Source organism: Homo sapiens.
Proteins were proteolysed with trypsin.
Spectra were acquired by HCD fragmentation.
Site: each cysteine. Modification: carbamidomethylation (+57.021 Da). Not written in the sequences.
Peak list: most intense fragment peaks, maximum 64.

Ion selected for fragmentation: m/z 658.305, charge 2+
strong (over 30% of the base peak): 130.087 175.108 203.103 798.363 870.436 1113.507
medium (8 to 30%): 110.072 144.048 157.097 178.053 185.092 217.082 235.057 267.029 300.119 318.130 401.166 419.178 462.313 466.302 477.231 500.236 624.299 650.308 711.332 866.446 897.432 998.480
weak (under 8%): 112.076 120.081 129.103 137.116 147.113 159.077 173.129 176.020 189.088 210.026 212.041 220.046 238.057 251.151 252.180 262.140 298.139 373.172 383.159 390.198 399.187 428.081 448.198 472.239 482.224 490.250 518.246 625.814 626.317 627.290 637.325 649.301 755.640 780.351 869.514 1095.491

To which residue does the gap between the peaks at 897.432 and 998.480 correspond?
Measured gap 101.048 versus residue mass 101.048: a match to threonine (T).

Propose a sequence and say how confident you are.
TTDTVSSFSQDK, probability 0.99

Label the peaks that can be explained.
mz,ion
120.08,Imm-F
129.10,y1-H2O
130.09,y1-NH3
147.11,y1
175.11,a2
185.09,b2-H2O
189.09,internal TD-CO
203.10,b2
217.08,internal TD
262.14,y2
300.12,b3-H2O
318.13,b3
373.17,y3-NH3
390.20,y3
401.17,b4-H2O
419.18,b4
477.23,y4
490.25,a5
500.24,b5-H2O
518.25,b5
624.30,y5
649.30,parent-H2O²⁺
711.33,y6
780.35,y7-H2O
798.36,y7
897.43,y8
998.48,y9
1095.49,y10-H2O
1113.51,y10

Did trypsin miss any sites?
Zero missed sites.

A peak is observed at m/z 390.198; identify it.
The ion observed at m/z 390.198 is y3. It represents the last 3 residues (QDK), charge 1+.

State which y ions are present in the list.
y1, y2, y3, y4, y5, y6, y7, y8, y9 and y10.